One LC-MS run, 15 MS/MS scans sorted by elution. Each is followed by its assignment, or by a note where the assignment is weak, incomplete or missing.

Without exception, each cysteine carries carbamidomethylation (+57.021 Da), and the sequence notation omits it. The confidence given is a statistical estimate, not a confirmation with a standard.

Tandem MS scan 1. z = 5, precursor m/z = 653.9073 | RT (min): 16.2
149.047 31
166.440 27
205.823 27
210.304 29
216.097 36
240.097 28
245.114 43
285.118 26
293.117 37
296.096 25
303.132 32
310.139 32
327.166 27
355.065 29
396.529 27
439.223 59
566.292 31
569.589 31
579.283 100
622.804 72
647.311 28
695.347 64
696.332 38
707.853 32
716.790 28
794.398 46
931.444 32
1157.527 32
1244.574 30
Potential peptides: {"QQLHGQEQGHHGQEEQGLSPEHVEVYER": "uncertain"}
Marked peaks:
* 240.097 = b2-NH3+
* 566.292 = y4+
* 579.283 = y9++
* 622.804 = y10++
* 695.347 = y5+
* 707.853 = y12++
* 794.398 = y6+
* 931.444 = b8-H2O+
* 1244.574 = y10+

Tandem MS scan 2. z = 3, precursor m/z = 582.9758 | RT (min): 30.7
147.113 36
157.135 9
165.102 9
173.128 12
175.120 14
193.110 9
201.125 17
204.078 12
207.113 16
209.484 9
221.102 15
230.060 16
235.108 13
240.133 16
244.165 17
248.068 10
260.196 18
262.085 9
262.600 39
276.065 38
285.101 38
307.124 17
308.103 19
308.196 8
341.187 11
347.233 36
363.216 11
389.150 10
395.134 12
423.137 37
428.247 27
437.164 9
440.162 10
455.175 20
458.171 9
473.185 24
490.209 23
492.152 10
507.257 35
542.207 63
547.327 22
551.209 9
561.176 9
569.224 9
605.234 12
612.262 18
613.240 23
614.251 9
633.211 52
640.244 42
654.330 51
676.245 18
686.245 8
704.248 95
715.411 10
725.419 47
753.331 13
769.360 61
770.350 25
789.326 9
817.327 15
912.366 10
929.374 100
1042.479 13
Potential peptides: {"EKPPLPACEPSLPSPK": "probable"}
Modified residues: only the fixed ones
Mass error: +1.9 ppm
Explained intensity: 13%
Bonds covered: 4 of 15
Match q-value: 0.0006
Species: Homo sapiens
Marked peaks:
* 147.113 = y1+
* 240.133 = b2-H2O+
* 244.165 = y2+
* 363.216 = y7++
* 428.247 = y4+
* 547.327 = b5-H2O+
* 715.411 = b7-H2O+
* 725.419 = y7+
Apparently also in the isolation window: HM(ox)STCALCDFCSLK, 3+, precursor 582.58. Ions: y2+ 260.196, b2+ 285.101, y4+ 507.257, b5+ 633.211, y5+ 654.330, b6+ 704.248, b7+ 817.327

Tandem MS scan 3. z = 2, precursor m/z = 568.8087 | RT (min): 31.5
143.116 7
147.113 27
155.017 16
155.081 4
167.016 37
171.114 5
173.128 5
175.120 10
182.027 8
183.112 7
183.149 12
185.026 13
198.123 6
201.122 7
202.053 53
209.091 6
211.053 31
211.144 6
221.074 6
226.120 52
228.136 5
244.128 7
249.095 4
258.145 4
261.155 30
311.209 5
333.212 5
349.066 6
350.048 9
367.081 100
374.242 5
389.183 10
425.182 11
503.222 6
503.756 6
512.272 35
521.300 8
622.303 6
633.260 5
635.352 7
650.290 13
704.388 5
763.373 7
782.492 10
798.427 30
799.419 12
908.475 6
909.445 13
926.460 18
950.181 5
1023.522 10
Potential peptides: {"IPQYNFINK": "secure"}
Modified residues: none
Mass error: +0.2 ppm
Explained intensity: 37%
Bonds covered: 8 of 8
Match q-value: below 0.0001
Species: Homo sapiens
Marked peaks:
* 147.113 = y1+
* 183.149 = a2+
* 211.144 = b2+
* 244.128 = y2-NH3+
* 261.155 = y2+
* 311.209 = a3+
* 374.242 = y3+
* 389.183 = int PQY
* 425.182 = int YNF
* 503.222 = int PQYN
* 503.756 = y8-NH3++
* 512.272 = y8++
* 521.300 = y4+
* 635.352 = y5+
* 650.290 = int PQYNF
* 763.373 = b6+
* 798.427 = y6+
* 909.445 = y7-NH3+
* 926.460 = y7+
* 1023.522 = y8+

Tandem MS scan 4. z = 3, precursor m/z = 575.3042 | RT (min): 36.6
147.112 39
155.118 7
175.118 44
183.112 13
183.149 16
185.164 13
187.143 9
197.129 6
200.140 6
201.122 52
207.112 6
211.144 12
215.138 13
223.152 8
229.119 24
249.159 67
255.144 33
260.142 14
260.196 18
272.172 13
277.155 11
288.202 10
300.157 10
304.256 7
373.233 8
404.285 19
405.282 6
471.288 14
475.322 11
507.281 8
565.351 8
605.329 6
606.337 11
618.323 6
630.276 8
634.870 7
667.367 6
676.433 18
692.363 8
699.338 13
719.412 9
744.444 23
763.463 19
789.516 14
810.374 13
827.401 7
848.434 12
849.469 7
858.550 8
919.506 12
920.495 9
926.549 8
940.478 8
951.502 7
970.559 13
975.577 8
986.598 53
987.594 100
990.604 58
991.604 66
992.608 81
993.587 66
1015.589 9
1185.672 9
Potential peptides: {"YLDM(ox)GTTHITLTTLK": "probable"}
Modified residues: oxidation on M4
Mass error: +2.6 ppm
Explained intensity: 15%
Bonds covered: 7 of 14
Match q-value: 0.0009
Species: Homo sapiens
Marked peaks:
* 147.112 = y1+
* 249.159 = a2+
* 260.196 = y2+
* 277.155 = b2+
* 676.433 = y6+
* 789.516 = y7+
* 926.549 = y8+
* 1185.672 = y11+

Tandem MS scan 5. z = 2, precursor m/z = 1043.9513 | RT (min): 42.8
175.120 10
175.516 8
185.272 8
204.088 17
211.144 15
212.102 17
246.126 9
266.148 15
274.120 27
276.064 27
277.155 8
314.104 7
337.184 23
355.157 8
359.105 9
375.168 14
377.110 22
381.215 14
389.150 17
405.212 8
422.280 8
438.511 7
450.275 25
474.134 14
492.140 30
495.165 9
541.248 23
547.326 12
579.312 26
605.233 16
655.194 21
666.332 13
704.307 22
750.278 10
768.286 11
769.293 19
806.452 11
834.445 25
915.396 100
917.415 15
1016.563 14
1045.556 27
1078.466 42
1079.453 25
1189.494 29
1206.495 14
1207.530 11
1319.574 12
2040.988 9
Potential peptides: {"ICDTDYIQYPNYCSFK": "secure"}
Modified residues: only the fixed ones
Mass error: +3.3 ppm
Explained intensity: 48%
Bonds covered: 9 of 15
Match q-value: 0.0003
Species: Homo sapiens
Marked peaks:
* 246.126 = a2+
* 274.120 = b2+
* 277.155 = y2-NH3+
* 375.168 = int YPN
* 377.110 = int CDT
* 381.215 = y3+
* 389.150 = b3+
* 405.212 = int YIQ
* 492.140 = int CDTD
* 541.248 = y4+
* 605.233 = b5+
* 704.307 = y5+
* 750.278 = b6-H2O+
* 768.286 = b6+
* 769.293 = int PNYCSF
* 915.396 = y7+
* 1078.466 = y8+
* 1189.494 = y9-NH3+

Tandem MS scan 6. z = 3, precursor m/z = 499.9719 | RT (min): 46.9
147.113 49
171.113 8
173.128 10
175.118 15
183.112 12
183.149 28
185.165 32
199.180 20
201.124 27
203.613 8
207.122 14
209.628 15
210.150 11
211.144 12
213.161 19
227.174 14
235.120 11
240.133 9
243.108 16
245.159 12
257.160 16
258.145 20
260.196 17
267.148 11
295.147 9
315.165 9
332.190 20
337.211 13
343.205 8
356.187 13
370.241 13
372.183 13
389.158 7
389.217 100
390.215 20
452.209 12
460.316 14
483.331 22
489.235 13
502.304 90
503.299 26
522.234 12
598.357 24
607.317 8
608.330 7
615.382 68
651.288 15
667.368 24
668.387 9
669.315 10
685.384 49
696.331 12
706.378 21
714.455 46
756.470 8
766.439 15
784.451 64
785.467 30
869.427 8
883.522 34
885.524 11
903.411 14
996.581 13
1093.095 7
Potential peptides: {"KGALLDSVVILGGQK": "secure"}
Modified residues: none
Mass error: +0.8 ppm
Explained intensity: 60%
Bonds covered: 11 of 14
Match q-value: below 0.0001
Species: Homo sapiens
Marked peaks:
* 147.113 = y1+
* 171.113 = int LG
* 185.165 = int VI-CO
* 199.180 = int LL-CO
* 213.161 = int VI
* 227.174 = int LL
* 240.133 = b3-NH3+
* 243.108 = int GGQ
* 257.160 = b3+
* 258.145 = y2-NH3+
* 315.165 = y3-NH3+
* 332.190 = y3+
* 370.241 = b4+
* 372.183 = y4-NH3+
* 389.217 = y4+
* 483.331 = b5+
* 502.304 = y5+
* 598.357 = b6+
* 615.382 = y6+
* 667.368 = b7-H2O+
* 685.384 = b7+
* 714.455 = y7+
* 766.439 = b8-H2O+
* 784.451 = b8+
* 883.522 = b9+

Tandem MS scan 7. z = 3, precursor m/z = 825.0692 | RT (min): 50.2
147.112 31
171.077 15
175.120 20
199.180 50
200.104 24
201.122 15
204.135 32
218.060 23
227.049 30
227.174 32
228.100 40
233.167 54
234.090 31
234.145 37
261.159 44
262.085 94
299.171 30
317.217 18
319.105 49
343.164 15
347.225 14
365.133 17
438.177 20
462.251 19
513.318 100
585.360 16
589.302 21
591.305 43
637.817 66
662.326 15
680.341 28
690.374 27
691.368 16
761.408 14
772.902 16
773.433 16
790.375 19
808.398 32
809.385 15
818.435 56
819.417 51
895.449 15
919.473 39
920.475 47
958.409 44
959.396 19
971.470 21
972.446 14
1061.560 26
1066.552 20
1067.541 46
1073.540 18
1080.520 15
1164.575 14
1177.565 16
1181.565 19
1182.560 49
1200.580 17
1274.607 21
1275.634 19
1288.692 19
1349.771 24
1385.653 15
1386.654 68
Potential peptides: {"ESIHNVQYVEPPFDDSIADIGK": "probable"}
Modified residues: none
Mass error: +2.0 ppm
Explained intensity: 28%
Bonds covered: 10 of 21
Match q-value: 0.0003
Species: Homo sapiens
Marked peaks:
* 147.112 = y1+
* 204.135 = y2+
* 317.217 = y3+
* 589.302 = y11++
* 637.817 = y12++
* 662.326 = b6-H2O+
* 680.341 = b6+
* 790.375 = b7-H2O+
* 808.398 = b7+
* 818.435 = y8+
* 971.470 = b8+
* 1080.520 = y10+
* 1177.565 = y11+
* 1181.565 = b10-H2O+
* 1182.560 = b10-NH3+
* 1274.607 = y12+
* 1385.653 = y13-H2O+
* 1386.654 = y13-NH3+

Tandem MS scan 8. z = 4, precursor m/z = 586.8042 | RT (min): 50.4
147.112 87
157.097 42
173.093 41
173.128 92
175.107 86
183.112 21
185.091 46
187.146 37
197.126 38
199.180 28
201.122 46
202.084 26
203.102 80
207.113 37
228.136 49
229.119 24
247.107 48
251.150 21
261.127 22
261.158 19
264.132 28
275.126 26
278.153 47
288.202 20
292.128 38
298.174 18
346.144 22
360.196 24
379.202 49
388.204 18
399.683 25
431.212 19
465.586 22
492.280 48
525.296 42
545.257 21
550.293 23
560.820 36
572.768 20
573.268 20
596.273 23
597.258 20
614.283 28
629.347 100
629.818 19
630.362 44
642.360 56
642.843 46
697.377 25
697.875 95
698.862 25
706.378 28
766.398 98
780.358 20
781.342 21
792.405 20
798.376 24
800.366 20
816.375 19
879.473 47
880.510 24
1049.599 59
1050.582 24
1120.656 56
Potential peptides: {"TTLDNSTTVQYAGLLHHLTMK": "secure"}
Modified residues: none
Mass error: -0.7 ppm
Explained intensity: 64%
Bonds covered: 14 of 20
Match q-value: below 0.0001
Species: Homo sapiens
Marked peaks:
* 147.112 = y1+
* 173.128 = int TV-CO
* 175.107 = a2+
* 183.112 = int TV-H2O
* 185.091 = b2-H2O+
* 201.122 = int TV
* 202.084 = int NS
* 203.102 = b2+
* 228.136 = int VQ
* 229.119 = int LD
* 251.150 = int LH
* 261.127 = y2-NH3+
* 264.132 = int QY-CO
* 275.126 = int HH
* 278.153 = y2+
* 292.128 = int QY
* 298.174 = b3-H2O+
* 379.202 = y3+
* 431.212 = b4+
* 492.280 = y4+
* 525.296 = y9++
* 545.257 = b5+
* 560.820 = y10++
* 614.283 = b6-H2O+
* 629.347 = y5+
* 642.360 = y11++
* 697.377 = y12-H2O++
* 697.875 = y12-NH3++
* 706.378 = y12++
* 766.398 = y6+
* 816.375 = b8-H2O+
* 879.473 = y7+
* 1049.599 = y9+

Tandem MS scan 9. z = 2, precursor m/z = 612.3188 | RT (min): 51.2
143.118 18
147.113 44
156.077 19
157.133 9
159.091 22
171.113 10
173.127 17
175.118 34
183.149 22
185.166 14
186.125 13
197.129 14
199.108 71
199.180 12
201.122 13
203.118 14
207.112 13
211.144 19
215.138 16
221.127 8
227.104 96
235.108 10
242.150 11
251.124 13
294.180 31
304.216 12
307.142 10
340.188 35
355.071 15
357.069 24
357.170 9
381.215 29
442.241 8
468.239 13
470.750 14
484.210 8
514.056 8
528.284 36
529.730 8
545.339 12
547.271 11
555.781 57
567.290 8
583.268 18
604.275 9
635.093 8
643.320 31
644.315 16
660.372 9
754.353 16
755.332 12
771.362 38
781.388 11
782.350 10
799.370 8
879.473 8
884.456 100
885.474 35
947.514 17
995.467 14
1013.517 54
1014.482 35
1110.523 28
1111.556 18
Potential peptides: {"IPELQDFSFK": "secure"}
Modified residues: none
Mass error: -0.3 ppm
Explained intensity: 35%
Bonds covered: 9 of 9
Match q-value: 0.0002
Species: Homo sapiens
Marked peaks:
* 147.113 = y1+
* 183.149 = a2+
* 211.144 = b2+
* 294.180 = y2+
* 340.188 = b3+
* 381.215 = y3+
* 528.284 = y4+
* 547.271 = y9-NH3++
* 555.781 = y9++
* 643.320 = y5+
* 754.353 = y6-NH3+
* 771.362 = y6+
* 884.456 = y7+
* 995.467 = y8-H2O+

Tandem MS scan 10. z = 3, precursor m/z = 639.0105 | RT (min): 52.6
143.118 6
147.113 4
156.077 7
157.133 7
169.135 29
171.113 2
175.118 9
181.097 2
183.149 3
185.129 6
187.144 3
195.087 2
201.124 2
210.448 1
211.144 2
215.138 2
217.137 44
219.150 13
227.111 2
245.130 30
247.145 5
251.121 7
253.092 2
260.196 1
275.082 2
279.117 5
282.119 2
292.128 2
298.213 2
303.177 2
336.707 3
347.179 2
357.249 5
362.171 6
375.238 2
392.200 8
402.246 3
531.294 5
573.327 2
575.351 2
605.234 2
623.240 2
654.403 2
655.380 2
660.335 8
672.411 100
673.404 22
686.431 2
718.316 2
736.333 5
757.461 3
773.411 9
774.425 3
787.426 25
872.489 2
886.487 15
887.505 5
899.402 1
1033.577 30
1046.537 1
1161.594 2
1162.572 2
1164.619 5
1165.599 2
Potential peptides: {"AILAGNTLDSSVLEEVQR": "probable"}
Modified residues: none
Mass error: +2.0 ppm
Explained intensity: 11%
Bonds covered: 11 of 17
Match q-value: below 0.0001
Species: Homo sapiens
Marked peaks:
* 157.133 = a2+
* 175.118 = y1+
* 185.129 = b2+
* 298.213 = b3+
* 303.177 = y2+
* 402.246 = y3+
* 531.294 = y4+
* 660.335 = y5+
* 773.411 = y6+
* 872.489 = y7+
* 1046.537 = y9+
* 1161.594 = y10+

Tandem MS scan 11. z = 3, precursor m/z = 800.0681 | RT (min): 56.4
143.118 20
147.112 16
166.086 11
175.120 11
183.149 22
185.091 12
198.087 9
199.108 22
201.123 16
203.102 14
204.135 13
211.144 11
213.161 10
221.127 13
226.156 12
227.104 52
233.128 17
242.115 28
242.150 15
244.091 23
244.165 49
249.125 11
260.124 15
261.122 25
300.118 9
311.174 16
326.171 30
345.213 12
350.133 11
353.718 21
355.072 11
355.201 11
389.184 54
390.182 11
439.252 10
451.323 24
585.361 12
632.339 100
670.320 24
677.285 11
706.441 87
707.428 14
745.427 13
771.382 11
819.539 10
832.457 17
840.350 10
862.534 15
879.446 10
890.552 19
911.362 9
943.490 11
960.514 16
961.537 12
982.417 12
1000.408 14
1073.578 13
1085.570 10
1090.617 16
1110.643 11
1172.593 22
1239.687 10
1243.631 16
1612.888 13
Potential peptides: {"TFCGSAAYAAPEVLQSIPYQPK": "probable"}
Modified residues: only the fixed ones
Mass error: +6.2 ppm
Explained intensity: 34%
Bonds covered: 8 of 21
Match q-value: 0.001
Species: Homo sapiens
Marked peaks:
* 147.112 = y1+
* 221.127 = a2+
* 226.156 = y2-H2O+
* 244.165 = y2+
* 249.125 = b2+
* 326.171 = int PEV
* 355.201 = y3-NH3+
* 389.184 = int PYQ
* 439.252 = int PEVL
* 632.339 = y5+
* 745.427 = y6+
* 832.457 = y7+
* 879.446 = y16-NH3++
* 911.362 = b9-H2O+
* 943.490 = y8-NH3+
* 960.514 = y8+
* 982.417 = b10-H2O+
* 1000.408 = b10+
Apparently also in the isolation window: TTGIVM(ox)DSGDGVTHTVPIYEGYALPHAILR, 4+, precursor 800.65. Ions: y1+ 175.120, b2+ 203.102, b3+ 260.124, y8+ 890.552, y10+ 1110.643, y11+ 1239.687, y14+ 1612.888

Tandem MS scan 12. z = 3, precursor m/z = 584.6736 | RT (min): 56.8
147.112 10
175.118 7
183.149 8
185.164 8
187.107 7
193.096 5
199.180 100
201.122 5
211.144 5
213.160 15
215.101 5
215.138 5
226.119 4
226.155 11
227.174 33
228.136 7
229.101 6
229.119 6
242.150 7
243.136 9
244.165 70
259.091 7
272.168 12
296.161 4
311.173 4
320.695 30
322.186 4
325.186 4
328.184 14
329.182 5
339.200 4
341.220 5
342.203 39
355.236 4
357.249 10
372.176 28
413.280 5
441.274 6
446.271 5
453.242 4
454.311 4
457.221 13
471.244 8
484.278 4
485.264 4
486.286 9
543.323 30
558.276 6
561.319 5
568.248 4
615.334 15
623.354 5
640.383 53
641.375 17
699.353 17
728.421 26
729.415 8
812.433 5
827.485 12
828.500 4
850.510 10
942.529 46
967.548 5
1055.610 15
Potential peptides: {"VLIQVGYEPLPPTIGR": "probable"}
Modified residues: none
Mass error: +0.5 ppm
Explained intensity: 23%
Bonds covered: 7 of 15
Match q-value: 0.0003
Species: Homo sapiens
Marked peaks:
* 175.118 = y1+
* 185.164 = a2+
* 213.160 = b2+
* 272.168 = y5++
* 296.161 = int PPT
* 320.695 = y6++
* 341.220 = int IQV
* 355.236 = int LIQ
* 446.271 = y4+
* 454.311 = b4+
* 543.323 = y5+
* 623.354 = y6-NH3+
* 640.383 = y6+
* 850.510 = y8+
Apparently also in the isolation window: ILDVLEEIPK, 2+, precursor 584.85. Ions: y1+ 147.112, b2+ 227.174, y2+ 244.165, b3+ 342.203, y3+ 357.249, b4+ 441.274, y5+ 615.334, y6+ 728.421, y7+ 827.485

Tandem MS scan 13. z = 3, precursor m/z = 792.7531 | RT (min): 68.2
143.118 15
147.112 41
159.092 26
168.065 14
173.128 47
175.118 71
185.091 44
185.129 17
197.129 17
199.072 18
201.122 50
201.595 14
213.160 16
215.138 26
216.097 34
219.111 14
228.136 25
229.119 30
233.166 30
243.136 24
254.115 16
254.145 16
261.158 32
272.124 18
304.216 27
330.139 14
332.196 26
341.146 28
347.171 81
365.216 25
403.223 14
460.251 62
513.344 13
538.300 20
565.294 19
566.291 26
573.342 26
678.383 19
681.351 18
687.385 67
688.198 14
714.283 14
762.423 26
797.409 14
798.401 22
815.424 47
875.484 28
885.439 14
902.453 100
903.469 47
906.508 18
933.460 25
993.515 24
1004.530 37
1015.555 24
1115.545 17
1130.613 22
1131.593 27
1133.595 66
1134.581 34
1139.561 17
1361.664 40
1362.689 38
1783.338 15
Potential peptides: {"SLLDHPVLEELDLSQNLIGDR": "secure"}
Modified residues: none
Mass error: +1.8 ppm
Explained intensity: 54%
Bonds covered: 14 of 20
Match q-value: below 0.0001
Species: Homo sapiens
Marked peaks:
* 173.128 = a2+
* 175.118 = y1+
* 197.129 = int PV
* 201.122 = b2+
* 213.160 = int VL
* 215.138 = int LE-CO
* 216.097 = int SQ
* 228.136 = int NL
* 229.119 = int LD
* 243.136 = int LE
* 330.139 = y3-NH3+
* 347.171 = y3+
* 460.251 = y4+
* 538.300 = a5+
* 566.291 = b5+
* 573.342 = y5+
* 681.351 = b12++
* 687.385 = y6+
* 762.423 = b7+
* 798.401 = y7-NH3+
* 815.424 = y7+
* 875.484 = b8+
* 885.439 = y8-NH3+
* 902.453 = y8+
* 1004.530 = b9+
* 1015.555 = y9+
* 1133.595 = b10+

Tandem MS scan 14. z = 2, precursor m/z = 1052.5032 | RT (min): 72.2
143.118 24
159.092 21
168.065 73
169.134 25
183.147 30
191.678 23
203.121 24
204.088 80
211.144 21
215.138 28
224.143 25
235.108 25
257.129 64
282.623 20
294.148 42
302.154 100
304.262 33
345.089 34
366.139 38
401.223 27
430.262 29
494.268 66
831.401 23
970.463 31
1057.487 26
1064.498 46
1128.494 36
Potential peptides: {"GLMVYANQVASDMMVSLM(ox)K": "probable"}
Modified residues: oxidation on M18
Mass error: +2.2 ppm
Explained intensity: 32%
Bonds covered: 6 of 18
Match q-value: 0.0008
Species: Homo sapiens
Marked peaks:
* 143.118 = a2+
* 294.148 = y2+
* 302.154 = b3+
* 401.223 = b4+
* 494.268 = y4+
* 1057.487 = y9+
* 1128.494 = y10+

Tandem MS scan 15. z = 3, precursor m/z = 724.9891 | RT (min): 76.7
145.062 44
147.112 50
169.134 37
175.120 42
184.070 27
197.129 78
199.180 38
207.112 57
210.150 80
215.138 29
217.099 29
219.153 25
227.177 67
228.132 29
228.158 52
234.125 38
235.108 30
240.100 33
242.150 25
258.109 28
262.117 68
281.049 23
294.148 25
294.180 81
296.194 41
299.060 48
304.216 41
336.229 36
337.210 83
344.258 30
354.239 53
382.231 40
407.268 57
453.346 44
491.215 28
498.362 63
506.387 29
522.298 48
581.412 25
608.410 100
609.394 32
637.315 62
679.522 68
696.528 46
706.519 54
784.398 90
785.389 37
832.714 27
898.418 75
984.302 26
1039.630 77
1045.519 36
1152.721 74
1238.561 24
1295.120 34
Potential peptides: {"GSGSSFEQSFNFNFDDLFK": "secure"}
Modified residues: none
Mass error: +0.9 ppm
Explained intensity: 23%
Bonds covered: 9 of 18
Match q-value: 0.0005
Species: Homo sapiens
Marked peaks:
* 145.062 = b2+
* 147.112 = y1+
* 184.070 = b3-H2O+
* 294.180 = y2+
* 407.268 = y3+
* 491.215 = int FDDL
* 522.298 = y4+
* 637.315 = y5+
* 784.398 = y6+
* 898.418 = y7+
* 1045.519 = y8+

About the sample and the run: Source organism: Homo sapiens. For digestion, trypsin was used. Which instrument? Q Exactive HF.